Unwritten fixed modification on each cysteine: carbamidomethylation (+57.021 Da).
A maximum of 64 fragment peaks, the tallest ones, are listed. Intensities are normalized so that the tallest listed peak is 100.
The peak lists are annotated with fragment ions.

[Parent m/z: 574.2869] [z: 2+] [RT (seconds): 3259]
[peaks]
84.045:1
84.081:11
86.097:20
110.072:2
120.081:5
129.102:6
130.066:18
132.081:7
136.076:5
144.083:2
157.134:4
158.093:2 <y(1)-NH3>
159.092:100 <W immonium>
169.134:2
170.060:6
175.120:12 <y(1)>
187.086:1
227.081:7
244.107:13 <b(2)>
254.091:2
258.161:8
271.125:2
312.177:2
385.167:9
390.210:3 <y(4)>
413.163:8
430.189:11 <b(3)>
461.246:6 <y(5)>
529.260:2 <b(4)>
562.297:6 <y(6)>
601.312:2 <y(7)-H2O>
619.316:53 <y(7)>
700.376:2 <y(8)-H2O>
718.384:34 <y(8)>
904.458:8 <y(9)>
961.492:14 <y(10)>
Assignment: WGWVGTAAGSR (confident)
Cleavages seen: 8 of 10; Neutral mass: 1146.559 Da; Residues whose order the peaks leave open: A8-S10

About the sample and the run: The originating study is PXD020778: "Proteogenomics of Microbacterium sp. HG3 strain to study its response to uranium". Source species: Microbacterium sp. Sample conditions: strain: HG3. The protease used was trypsin. Data were collected on Q Exactive HF.